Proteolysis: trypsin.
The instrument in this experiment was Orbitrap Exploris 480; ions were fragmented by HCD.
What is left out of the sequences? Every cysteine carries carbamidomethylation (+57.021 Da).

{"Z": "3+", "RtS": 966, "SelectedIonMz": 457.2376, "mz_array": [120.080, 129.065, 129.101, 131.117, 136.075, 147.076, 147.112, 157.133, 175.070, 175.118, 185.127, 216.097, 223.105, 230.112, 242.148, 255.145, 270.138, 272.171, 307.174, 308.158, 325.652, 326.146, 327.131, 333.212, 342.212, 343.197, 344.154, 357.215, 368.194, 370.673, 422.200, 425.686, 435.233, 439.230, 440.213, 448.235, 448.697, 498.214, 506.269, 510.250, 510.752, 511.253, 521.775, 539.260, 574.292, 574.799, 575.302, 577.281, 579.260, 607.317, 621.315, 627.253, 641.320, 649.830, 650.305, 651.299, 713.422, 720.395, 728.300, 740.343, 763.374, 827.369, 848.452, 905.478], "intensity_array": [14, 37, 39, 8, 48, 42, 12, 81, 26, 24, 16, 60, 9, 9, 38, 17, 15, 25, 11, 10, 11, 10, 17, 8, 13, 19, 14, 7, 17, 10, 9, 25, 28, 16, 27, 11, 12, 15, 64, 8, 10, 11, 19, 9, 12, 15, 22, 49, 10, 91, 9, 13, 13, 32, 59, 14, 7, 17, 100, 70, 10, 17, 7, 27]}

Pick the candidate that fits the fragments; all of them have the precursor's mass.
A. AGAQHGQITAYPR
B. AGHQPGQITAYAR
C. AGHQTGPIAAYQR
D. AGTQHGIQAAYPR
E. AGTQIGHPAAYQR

Best fit: A

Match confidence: 99%
Assigned peaks:
129.07: b2+
136.08: imm Y
175.12: y1+
255.15: y2-NH3+
272.17: y2+
325.65: b7++
343.20: int. QIT
435.23: y3+
506.27: y4+
521.78: y9++
607.32: y5+
621.32: y11++
641.32: y12-NH3++
649.83: y12++
720.40: y6+
763.37: b8+
848.45: y7+
905.48: y8+